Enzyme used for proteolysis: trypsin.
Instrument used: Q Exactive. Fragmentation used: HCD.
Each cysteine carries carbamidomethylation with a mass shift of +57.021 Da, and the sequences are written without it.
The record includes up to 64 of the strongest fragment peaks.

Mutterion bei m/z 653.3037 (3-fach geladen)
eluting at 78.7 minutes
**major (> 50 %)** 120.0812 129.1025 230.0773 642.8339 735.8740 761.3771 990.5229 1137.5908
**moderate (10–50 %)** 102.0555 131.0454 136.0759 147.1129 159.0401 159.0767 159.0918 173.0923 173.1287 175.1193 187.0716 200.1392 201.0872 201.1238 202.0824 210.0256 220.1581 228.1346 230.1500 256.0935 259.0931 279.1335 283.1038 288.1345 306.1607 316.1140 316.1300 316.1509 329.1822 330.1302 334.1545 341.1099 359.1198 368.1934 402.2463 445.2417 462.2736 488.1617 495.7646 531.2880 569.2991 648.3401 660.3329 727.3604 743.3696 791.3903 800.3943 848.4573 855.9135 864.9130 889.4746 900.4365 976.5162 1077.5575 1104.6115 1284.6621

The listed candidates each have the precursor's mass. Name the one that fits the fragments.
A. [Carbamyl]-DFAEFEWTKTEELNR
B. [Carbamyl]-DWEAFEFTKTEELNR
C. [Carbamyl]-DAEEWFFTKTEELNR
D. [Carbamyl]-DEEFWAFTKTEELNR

(C)
Totals of matched b and y ions: 12 for A, 13 for B, 21 for C and 13 for D.

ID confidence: 90%
Peak annotations:
imm. E 102.0555
imm. F 120.0812
a1 131.0454
b1 159.0401
imm. W 159.0918
internal AE-CO 173.0923
y1 175.1193
internal LN-CO 200.1392
internal AE 201.0872
a2 202.0824
internal LN 228.1346
b2 230.0773
internal TK 230.1500
internal EE 259.0931
internal EW-CO 288.1345
internal WF-CO 306.1607
internal EW 316.1300
internal AEE 330.1302
internal WF 334.1545
b3-H2O 341.1099
b3 359.1198
y3 402.2463
y7²⁺ 445.2417
b4 488.1617
y8²⁺ 495.7646
y4 531.2880
y9²⁺ 569.2991
y10²⁺ 642.8339
y5 660.3329
y11-NH3²⁺ 727.3604
y11²⁺ 735.8740
y6-H2O 743.3696
y6 761.3771
y12-H2O²⁺ 791.3903
y12²⁺ 800.3943
y13-H2O²⁺ 855.9135
y13²⁺ 864.9130
y7 889.4746
y14²⁺ 900.4365
y8 990.5229
y9 1137.5908
y10 1284.6621